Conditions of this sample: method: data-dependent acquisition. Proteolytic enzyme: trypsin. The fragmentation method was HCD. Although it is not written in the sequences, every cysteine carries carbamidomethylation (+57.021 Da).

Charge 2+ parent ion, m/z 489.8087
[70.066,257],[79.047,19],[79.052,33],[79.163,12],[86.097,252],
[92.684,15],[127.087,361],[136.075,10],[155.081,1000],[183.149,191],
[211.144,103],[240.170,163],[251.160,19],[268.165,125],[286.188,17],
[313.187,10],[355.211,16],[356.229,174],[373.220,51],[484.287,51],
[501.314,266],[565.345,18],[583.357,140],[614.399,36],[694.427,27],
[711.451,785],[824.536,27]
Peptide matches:
1. GPIPLPTRK - 99%
Elemental formula: C45H79N13O11
Precursor mass error: +0.7 ppm
Matched intensity: 93%
Cleavages seen: 4 of 8
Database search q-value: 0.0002
Peak identities: y4 (501.314) | y4^2 (251.160) | y5 (614.399) | y6 (711.451) | y6^2 (356.229) | y7 (824.536) | b2 (155.081) | b3 (268.165) | y2-NH3 (286.188) | y4-NH3 (484.287) | y6-NH3 (694.427) | a2 (127.087) | a3 (240.170) | internal-PI-CO (183.149) | internal-PI (211.144) | internal-PTR (355.211) | internal-PLPTR (565.345) | immonium P (70.066) | immonium L/I (86.097)